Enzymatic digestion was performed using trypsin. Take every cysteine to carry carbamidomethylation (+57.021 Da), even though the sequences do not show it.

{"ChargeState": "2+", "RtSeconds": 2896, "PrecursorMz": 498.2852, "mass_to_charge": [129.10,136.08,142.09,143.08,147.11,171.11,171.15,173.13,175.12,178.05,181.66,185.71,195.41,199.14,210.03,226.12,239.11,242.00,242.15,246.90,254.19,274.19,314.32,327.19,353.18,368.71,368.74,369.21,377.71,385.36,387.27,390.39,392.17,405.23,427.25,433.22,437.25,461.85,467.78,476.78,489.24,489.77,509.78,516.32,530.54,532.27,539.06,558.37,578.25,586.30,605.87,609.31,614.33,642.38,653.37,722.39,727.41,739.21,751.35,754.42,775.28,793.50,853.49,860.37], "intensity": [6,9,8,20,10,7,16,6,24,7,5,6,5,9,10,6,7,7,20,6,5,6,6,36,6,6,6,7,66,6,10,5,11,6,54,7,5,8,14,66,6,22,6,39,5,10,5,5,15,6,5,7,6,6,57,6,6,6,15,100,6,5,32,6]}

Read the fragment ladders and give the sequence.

Precursor at m/z 498.2852 and 2+, hence neutral mass 994.556 Da.

Starting from water plus a proton (19.018), the y series reads from the C-terminus:
y1 175.12: +156.10 = R
y2 274.19: +99.07 = V
y3 387.27: +113.08 = L/I
y4 516.32: +129.05 = E
y5 653.37: +137.05 = H
y6 754.42: +101.05 = T
y7 853.49: +99.07 = V
The gap from the last y ion to the whole peptide (MH+) is 142.07, which corresponds to tentatively A + A

Reading from the N-terminal end, the b series starts at a proton (1.007):
b(n) 143.08: +142.07 = tentatively A + A
b(n) 242.15: +99.07 = V
b(n) 609.31: +367.16 = a gap, not read here
b(n) 722.39: +113.08 = L/I
Last b ion to whole peptide (MH+, less water): 255.16 = tentatively R + V, order unknown

Partial sequence: [gap 142.07]VTHELVR. I and L are not distinguished.

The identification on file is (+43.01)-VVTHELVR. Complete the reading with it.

142.07 = (+43.01)-V (calculated 142.074)
Calculated mass 994.556 Da; observed 994.556 Da.

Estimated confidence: fairly high, 85%
Marked peaks: 175.12 (y1 +R); 274.19 (y2 +V); 387.27 (y3 +L); 516.32 (y4 +E); 653.37 (y5 +H); 327.19 (y5(2+)); 754.42 (y6 +T); 377.71 (y6(2+)); 853.49 (y7 +V); 427.25 (y7(2+)); 143.08 (b1 +(+43.01)-V); 242.15 (b2 +V); 609.31 (b5 +THE); 722.39 (b6 +L); 368.71 (y6-H2O(2+)); 489.77 (p-NH3(2+)); 239.11 (internal TH)